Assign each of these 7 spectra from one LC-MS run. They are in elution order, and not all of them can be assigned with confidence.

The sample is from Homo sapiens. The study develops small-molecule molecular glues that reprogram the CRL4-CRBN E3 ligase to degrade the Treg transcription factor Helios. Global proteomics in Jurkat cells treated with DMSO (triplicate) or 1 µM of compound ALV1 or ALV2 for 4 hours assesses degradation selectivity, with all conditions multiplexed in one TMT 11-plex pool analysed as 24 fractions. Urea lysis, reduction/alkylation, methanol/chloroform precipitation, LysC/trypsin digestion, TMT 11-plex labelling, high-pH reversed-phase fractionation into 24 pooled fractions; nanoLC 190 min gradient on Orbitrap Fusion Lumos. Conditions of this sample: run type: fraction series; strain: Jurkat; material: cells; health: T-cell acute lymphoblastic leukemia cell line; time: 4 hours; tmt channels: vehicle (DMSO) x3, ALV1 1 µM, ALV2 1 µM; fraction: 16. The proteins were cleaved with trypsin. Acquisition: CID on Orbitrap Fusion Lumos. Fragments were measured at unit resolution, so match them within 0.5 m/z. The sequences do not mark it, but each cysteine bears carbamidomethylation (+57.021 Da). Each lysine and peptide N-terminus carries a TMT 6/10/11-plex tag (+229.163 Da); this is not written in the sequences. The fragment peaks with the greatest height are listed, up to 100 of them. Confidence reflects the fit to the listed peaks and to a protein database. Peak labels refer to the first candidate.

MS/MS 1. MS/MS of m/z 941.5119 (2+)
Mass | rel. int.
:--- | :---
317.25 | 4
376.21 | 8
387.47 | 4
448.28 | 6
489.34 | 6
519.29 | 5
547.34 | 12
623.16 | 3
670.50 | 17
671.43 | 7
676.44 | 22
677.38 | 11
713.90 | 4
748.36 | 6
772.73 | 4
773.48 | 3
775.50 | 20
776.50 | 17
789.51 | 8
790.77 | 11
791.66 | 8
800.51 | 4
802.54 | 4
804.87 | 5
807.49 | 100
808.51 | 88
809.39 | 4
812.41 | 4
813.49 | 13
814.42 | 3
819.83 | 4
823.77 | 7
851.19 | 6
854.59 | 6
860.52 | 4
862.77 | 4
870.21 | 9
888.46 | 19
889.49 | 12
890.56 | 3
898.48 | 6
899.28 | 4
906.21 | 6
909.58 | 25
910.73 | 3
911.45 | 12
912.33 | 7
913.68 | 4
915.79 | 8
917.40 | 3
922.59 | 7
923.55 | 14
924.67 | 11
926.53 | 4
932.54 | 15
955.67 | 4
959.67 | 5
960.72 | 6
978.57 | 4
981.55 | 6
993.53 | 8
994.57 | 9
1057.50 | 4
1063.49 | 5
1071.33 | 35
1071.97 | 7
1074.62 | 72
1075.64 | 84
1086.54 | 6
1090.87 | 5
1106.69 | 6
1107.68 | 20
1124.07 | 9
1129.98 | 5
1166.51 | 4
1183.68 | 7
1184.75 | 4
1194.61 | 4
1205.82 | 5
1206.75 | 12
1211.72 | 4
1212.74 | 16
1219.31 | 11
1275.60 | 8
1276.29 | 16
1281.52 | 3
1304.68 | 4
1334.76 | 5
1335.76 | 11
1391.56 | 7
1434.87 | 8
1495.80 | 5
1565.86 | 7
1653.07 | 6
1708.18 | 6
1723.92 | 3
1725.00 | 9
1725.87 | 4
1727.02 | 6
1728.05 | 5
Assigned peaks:
ion	m/z
y6	670.50
y7	807.49
y8	922.59
y9	993.53
y10	1106.69
y11	1205.82
y12	1334.76
b1	317.25
b2	448.28
b3	547.34
b4	676.44
b5	775.50
b6	888.46
b7	959.67
b8	1074.62
b9	1211.72
y7-H2O	789.51
a3	519.29
a6	860.52
a9	1183.68
y6 iso1	671.43
b4 iso1	677.38
b6 iso1	889.49
Call: SMVEVLADHPGELVR with an M+1 precursor (confident, 99%)

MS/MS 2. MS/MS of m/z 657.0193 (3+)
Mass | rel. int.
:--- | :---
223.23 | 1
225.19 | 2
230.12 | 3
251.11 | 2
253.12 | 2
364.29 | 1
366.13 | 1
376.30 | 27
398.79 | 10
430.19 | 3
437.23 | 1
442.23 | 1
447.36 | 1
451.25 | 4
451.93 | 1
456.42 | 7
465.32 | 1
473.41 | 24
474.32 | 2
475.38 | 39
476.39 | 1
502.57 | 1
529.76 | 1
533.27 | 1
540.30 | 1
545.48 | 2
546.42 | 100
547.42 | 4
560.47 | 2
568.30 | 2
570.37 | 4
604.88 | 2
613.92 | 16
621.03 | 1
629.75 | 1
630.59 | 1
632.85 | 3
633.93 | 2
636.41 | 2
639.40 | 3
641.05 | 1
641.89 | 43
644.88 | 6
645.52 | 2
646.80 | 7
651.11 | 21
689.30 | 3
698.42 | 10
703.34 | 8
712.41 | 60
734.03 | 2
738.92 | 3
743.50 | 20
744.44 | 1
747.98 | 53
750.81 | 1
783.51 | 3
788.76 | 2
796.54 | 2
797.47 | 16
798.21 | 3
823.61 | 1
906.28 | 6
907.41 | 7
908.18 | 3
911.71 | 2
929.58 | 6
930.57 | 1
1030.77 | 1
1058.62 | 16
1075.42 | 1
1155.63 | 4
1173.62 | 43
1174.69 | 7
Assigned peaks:
ion	m/z
y1	376.30
y2	475.38
y3	546.42
y5^2	398.79
y6	911.71
y8^2	613.92
b5	743.50
b6	929.58
b7	1058.62
b8	1173.62
b10^2	712.41
b11^2	747.98
b12^2	797.47
y8-H2O^2	604.88
b8-H2O	1155.63
b11-H2O^2	738.92
precursor-H2O^3	651.11
y2 iso1	476.39
y3 iso1	547.42
b5 iso1	744.44
b6 iso1	930.57
b8 iso1	1174.69
Call: SLTN[Ammonia-loss]DWEDHLAVK (leaning, 65%); alternatively anything else (doubtful, 35%)

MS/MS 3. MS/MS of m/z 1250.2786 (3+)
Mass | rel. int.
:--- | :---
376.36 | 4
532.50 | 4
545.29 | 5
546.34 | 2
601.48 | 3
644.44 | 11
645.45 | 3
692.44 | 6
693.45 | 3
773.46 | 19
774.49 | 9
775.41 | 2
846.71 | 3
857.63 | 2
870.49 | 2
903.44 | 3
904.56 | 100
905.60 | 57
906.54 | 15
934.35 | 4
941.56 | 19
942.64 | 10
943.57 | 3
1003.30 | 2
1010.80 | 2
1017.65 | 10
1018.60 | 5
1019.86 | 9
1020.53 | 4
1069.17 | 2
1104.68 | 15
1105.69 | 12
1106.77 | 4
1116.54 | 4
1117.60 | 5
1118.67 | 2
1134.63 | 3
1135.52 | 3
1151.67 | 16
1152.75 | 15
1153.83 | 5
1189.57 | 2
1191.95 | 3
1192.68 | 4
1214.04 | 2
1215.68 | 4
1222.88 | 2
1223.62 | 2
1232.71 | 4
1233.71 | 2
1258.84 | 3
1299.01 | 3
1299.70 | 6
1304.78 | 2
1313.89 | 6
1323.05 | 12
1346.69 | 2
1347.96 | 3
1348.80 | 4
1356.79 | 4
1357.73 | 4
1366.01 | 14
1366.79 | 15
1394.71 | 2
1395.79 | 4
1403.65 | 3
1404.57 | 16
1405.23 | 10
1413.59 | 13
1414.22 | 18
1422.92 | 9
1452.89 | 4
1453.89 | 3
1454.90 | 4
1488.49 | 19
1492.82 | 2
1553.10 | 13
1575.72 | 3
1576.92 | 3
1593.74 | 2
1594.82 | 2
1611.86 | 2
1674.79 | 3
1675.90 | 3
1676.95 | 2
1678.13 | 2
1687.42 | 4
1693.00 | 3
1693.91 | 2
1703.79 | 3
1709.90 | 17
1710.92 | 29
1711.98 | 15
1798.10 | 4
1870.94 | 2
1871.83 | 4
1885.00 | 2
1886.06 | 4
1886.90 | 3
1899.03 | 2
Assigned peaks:
ion	m/z
y1	376.36
y3	532.50
y4	692.44
y6	904.56
y7	1017.65
y8	1104.68
y16^2	1019.86
y24^2	1403.65
b3	545.29
b4	644.44
b5	773.46
b6	870.49
b7	941.56
b9	1151.67
b12	1452.89
b15	1709.90
b24^2	1366.01
y9-NH3	1215.68
b21-H2O^2	1192.68
b24-H2O^2	1356.79
b3 iso1	546.34
b4 iso1	645.45
y4 iso1	693.45
b5 iso1	774.49
y6 iso1	905.60
b7 iso1	942.64
y7 iso1	1018.60
y8 iso1	1105.69
b12 iso1	1453.89
Call: GEEVEPAPIVDSGTVSDQDSCLQSLPDCGVK with an M+2 precursor (leaning, 65%); alternatively GEEVEPAPIVDSGTVSDQDSCLQ[Deamidated]SLPDCGVK with an M+1 precursor (doubtful, 35%)

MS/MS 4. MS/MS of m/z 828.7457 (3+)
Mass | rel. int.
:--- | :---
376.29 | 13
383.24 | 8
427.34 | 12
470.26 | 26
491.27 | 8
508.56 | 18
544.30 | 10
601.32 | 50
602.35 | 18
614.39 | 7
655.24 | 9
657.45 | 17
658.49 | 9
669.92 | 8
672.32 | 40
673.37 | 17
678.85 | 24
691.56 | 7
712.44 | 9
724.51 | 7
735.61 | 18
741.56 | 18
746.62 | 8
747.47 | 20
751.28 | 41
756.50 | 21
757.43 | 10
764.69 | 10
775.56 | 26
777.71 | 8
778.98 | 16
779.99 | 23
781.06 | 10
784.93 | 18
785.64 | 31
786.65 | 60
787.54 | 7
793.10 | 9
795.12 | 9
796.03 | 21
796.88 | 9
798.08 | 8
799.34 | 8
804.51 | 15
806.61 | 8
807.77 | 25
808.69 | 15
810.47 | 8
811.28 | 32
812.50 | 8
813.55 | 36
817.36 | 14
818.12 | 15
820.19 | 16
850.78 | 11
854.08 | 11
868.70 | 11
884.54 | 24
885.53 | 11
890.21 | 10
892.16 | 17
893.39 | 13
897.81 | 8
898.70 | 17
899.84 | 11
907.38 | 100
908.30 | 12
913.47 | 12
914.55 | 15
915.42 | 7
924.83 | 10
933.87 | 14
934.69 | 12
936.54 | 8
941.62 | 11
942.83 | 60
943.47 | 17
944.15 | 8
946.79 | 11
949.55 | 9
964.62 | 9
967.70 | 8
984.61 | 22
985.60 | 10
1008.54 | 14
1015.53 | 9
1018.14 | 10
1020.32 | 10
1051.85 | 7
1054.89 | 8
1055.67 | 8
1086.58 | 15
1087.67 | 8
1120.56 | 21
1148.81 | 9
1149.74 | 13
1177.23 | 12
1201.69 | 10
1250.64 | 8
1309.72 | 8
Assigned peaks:
ion	m/z
y3	383.24
y4	470.26
y5	601.32
y6	672.32
y8	913.47
y9	984.61
y14^2	735.61
y17^2	914.55
b3	544.30
b4	657.45
b5	756.50
b6	884.54
b7	1015.53
b8	1086.58
b9	1201.69
b12^2	751.28
b13^2	786.65
b15^2	907.38
b16^2	942.83
y5 iso1	602.35
b4 iso1	658.49
y6 iso1	673.37
b5 iso1	757.43
b6 iso1	885.53
y9 iso1	985.60
b8 iso1	1087.67
Call: ENALVQMADGNQAQLAMSHLN (confident, 99%)

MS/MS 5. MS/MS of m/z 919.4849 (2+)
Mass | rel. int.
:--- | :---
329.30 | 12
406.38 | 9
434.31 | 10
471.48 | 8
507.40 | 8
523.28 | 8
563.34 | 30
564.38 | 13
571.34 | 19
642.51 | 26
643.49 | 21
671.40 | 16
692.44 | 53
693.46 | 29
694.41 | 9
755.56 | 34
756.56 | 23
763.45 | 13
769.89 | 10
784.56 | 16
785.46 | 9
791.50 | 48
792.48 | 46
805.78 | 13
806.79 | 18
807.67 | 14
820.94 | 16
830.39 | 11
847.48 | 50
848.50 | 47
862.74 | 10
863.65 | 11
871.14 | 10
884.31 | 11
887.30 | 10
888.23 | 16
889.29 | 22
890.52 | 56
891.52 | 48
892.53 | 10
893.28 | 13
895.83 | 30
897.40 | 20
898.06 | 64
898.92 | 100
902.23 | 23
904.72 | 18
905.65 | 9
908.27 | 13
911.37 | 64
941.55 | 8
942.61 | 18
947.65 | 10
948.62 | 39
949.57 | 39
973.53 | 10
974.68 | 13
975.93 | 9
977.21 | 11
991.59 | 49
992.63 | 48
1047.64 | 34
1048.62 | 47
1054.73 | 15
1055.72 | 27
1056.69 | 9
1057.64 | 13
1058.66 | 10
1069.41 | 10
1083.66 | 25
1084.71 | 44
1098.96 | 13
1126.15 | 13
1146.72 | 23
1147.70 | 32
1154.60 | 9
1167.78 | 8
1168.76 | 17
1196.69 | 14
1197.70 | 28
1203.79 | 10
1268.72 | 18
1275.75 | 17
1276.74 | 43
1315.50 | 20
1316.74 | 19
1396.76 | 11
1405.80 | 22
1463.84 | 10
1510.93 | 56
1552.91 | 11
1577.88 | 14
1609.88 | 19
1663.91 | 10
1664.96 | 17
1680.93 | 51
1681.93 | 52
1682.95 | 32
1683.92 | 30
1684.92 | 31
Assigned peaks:
ion	m/z
y4	523.28
y7	847.48
y8	948.62
y9	1047.64
y10	1146.72
y11	1275.75
b2	434.31
b3	563.34
b4	692.44
b5	791.50
b6	890.52
b7	991.59
b13	1663.91
b7-H2O	973.53
a2	406.38
a5	763.45
precursor-NH3^2	911.37
b3 iso1	564.38
b4 iso1	693.46
Call: GFQ[Deamidated]EVVTPNIFNSR (confident, 98%)

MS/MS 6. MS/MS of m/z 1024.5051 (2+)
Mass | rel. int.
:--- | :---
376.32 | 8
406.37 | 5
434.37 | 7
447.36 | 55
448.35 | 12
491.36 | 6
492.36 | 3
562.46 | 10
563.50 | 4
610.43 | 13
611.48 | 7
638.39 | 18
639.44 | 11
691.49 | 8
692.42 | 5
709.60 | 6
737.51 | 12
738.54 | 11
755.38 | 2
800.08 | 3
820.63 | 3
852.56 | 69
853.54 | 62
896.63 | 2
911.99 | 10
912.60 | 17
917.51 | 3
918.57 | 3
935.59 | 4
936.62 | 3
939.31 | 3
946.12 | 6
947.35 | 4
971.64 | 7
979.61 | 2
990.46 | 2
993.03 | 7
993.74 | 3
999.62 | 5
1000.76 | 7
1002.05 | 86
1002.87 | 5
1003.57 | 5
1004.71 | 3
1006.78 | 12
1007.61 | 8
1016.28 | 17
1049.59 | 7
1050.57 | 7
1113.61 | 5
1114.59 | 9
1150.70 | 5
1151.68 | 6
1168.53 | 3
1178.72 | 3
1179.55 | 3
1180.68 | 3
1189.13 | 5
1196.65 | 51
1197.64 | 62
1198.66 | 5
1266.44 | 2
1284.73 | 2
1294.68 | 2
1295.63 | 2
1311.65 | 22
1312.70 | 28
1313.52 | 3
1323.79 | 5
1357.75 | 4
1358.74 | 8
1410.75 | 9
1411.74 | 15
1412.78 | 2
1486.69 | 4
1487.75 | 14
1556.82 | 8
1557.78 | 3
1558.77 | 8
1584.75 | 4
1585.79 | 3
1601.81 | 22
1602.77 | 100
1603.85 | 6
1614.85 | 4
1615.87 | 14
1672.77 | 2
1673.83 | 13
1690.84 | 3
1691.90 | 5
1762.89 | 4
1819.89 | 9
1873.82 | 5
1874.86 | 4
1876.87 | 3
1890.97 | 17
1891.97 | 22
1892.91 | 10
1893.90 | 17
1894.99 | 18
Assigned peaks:
ion	m/z
y1	376.32
y2	447.36
y3	562.46
y4	691.49
y5	820.63
y6	935.59
y7	1049.59
y8	1196.65
y9	1311.65
y10	1410.75
y12	1614.85
b2	434.37
b3	491.36
b4	638.39
b5	737.51
b6	852.56
b7	999.62
b8	1113.61
b10	1357.75
b11	1486.69
b12	1601.81
b13	1672.77
y6-H2O	917.51
y8-H2O	1178.72
y8-NH3	1179.55
y9-NH3	1294.68
b12-NH3	1584.75
a2	406.37
a4	610.43
y2 iso1	448.35
b3 iso1	492.36
y3 iso1	563.50
b12-NH3 iso1	1585.79
Call: GFGFVDFNS[Formyl]EEDAK (fairly confident, 90%)

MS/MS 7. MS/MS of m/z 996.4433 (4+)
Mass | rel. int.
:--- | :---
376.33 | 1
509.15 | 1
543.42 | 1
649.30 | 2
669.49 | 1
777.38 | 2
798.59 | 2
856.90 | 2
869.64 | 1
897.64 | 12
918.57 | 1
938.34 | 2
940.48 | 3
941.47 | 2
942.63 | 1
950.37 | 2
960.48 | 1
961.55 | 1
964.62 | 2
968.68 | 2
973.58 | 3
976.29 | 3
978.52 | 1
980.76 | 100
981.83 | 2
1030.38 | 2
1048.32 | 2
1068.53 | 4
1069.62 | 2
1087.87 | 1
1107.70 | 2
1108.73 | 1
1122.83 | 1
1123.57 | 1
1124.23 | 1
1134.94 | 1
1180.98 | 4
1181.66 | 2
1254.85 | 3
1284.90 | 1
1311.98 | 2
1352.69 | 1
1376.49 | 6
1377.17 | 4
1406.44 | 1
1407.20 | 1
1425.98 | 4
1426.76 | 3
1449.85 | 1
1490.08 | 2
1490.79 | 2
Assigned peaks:
ion	m/z
b18^2	1180.98
b19^2	1254.85
b20^2	1311.98
b21^2	1376.49
b22^2	1425.98
Call: LEITN[Deamidated]CFPFPQHTEDDADFDEVQYQM[Oxidation]EMMR (tentative, 40%); alternatively anything else (tentative, 60%)